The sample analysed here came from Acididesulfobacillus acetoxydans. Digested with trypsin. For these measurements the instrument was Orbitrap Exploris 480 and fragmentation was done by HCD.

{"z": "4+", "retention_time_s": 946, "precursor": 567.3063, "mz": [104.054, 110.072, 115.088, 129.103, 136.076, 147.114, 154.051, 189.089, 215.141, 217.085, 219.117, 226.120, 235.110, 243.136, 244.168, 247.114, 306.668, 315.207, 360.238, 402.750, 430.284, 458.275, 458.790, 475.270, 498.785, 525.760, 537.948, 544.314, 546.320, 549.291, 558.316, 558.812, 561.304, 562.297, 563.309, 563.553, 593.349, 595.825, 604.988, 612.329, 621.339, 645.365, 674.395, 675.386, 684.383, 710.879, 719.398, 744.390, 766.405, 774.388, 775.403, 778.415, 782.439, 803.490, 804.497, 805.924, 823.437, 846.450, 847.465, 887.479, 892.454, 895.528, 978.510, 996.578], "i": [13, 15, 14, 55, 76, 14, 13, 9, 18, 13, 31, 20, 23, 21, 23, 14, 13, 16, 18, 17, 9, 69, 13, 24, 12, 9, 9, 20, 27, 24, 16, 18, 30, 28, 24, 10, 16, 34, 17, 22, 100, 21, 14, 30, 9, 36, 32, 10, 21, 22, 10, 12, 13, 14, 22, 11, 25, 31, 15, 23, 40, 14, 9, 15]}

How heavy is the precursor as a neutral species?
2265.196 Da = 4 × (m/z − 1.00728).

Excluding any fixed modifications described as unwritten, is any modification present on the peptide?
None to report.

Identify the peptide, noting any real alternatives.
RSTIYPQMVGHTIAVHDGRK (prob. 0.99)

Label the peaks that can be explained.
104.054 [Imm-M] | 110.072 [Imm-H] | 129.103 [y1-H2O] | 136.076 [Imm-Y] | 147.114 [y1] | 189.089 [internal-ST] | 215.141 [internal-TI] | 226.120 [internal-PQ] | 306.668 [y5(2+)] | 360.238 [y3] | 430.284 [a4] | 458.275 [b4] | 475.270 [y4] | 498.785 [y9(2+)] | 549.291 [y15(3+)] | 558.316 [y10-H2O(2+)] | 558.812 [y10-NH3(2+)] | 593.349 [a5] | 595.825 [y11(2+)] | 612.329 [y5] | 621.339 [b5] | 645.365 [y12(2+)] | 710.879 [y13(2+)] | 766.405 [y14-NH3(2+)] | 778.415 [b14(2+)] | 782.439 [y7] | 823.437 [y15(2+)] | 846.450 [b7] | 887.479 [b16-H2O(2+)] | 895.528 [y8] | 996.578 [y9]

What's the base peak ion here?
At m/z 621.339: b5, corresponding to the first 5 residues (RSTIY), charge 1+.

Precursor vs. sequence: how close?
Calculation gives m/z 567.3023, hence an error of +7.1 ppm.

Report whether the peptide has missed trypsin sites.
2, on the C-terminal side of R1 and R19.

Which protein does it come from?
Small ribosomal subunit protein uS19 (rpsS, A0A8S0Y1Z7), residues 37 to 56.